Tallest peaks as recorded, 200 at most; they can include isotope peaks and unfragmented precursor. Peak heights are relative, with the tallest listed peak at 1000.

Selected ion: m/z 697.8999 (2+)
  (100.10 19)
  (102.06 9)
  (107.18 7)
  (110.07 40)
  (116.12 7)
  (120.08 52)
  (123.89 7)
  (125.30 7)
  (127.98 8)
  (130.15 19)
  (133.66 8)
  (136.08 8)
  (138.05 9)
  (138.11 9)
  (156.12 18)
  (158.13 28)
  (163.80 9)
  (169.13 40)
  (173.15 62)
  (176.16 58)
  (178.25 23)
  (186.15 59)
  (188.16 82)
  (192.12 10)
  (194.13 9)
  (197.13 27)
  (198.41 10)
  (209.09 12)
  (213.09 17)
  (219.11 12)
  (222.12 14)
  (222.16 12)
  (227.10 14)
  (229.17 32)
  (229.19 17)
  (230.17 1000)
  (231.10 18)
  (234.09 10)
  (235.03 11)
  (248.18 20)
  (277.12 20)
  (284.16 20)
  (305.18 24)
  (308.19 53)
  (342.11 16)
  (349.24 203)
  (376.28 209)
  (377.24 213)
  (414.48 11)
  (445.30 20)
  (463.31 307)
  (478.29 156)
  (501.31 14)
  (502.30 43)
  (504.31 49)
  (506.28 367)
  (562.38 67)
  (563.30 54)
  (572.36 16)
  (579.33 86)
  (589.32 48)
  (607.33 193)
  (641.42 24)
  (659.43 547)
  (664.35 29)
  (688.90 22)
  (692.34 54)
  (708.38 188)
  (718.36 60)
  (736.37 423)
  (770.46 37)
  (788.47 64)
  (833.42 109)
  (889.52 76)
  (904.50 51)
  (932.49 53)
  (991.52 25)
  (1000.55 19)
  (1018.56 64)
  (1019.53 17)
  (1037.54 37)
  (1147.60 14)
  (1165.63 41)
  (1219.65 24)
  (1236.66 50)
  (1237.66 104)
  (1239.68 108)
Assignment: (+229.16)-FETEPVSK(+229.16)
ID confidence: 99%
Next best: none
Modified residues: a TMT 6/10/11-plex tag on the N-terminus and a TMT 6/10/11-plex tag on K8 | Theoretical neutral mass: 1393.7859 Da | Mass error: -0.5 ppm | Explained intensity: 78% | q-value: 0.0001 | From protein: CD2-associated protein (CD2AP, Q9Y5K6) | Protein's organism: Homo sapiens | Precursor neutral mass: 1393.785 Da | Residues whose order the peaks leave open: none
Fragment ions:
immonium E 102.06
immonium F 120.08
tag reporter 130.15
int. PV-CO 169.13
int. PV 197.13
int. EP-H2O 209.09
int. ET-H2O 213.09
int. EP 227.10
cleaved tag 230.17
int. ET 231.10
int. PVS 284.16
a1 349.24
y1 376.28
b1 377.24
y2-H2O 445.30
y2 463.31
a2 478.29
b2 506.28
y3 562.38
a3 579.33
b3-H2O 589.32
b3 607.33
y4-H2O 641.42
y4 659.43
p-H2O(2+) 688.90
a4 708.38
b4-H2O 718.36
b4 736.37
y5-H2O 770.46
y5 788.47
b5 833.42
y6 889.52
a6 904.50
b6 932.49
a7 991.52
y7-H2O 1000.55
y7 1018.56
b7 1019.53

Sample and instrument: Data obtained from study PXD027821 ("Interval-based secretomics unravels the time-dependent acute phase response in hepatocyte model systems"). The specimen is from Homo sapiens. Experimental condition: material: secretome (cell culture supernatant). Digested with trypsin. Which instrument? Q Exactive.